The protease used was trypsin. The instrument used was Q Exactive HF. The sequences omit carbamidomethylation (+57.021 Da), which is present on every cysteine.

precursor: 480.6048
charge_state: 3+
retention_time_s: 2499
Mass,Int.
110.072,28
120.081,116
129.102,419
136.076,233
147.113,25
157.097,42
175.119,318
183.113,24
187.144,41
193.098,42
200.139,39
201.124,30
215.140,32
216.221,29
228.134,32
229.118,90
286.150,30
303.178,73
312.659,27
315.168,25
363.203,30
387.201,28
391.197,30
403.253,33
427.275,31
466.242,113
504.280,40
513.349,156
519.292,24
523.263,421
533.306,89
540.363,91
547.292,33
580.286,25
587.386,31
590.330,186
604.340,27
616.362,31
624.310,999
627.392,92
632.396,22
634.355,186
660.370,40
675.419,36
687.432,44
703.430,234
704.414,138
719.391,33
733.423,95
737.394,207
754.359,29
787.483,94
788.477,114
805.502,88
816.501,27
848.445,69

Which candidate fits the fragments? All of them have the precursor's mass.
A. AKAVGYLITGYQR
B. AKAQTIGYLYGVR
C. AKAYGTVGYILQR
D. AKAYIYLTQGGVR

A, AKAVGYLITGYQR. Matched fragment ions of the b and y series: 10 for A, 2 for B, 3 for C and 2 for D.

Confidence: confident, 99%
Explained peaks: {"y5": 624.310, "y4": 523.263, "internal-VG-CO": 129.102, "y1": 175.119, "immonium Y": 136.076, "y6": 737.394, "b6": 590.330, "y3": 466.242, "y2": 303.178, "internal-VG": 157.097, "internal-IT-CO": 187.144, "b2": 200.139, "y6-H2O": 719.391, "internal-AVG": 228.134, "internal-IT": 215.140, "internal-AVGY": 391.197, "y2-NH3": 286.150, "b8": 816.501, "y5++": 312.659, "b2-NH3": 183.113}